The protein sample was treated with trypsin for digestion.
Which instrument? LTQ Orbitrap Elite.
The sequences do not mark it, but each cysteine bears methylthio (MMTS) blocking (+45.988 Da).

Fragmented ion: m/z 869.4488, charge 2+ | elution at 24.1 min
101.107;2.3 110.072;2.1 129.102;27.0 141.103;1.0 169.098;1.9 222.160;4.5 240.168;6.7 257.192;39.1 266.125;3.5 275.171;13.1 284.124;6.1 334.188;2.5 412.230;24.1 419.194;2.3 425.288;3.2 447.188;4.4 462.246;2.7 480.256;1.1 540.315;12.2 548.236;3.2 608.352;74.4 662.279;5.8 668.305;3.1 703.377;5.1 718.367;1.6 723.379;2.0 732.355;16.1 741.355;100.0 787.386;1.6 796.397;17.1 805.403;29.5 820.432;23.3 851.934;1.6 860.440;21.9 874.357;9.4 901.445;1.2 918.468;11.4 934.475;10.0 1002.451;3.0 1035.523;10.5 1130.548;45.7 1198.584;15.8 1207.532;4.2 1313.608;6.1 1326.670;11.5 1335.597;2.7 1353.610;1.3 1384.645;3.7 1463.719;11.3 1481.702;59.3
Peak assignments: no assignments
Candidate peptides: unidentified
Precursor neutral mass: 1736.883 Da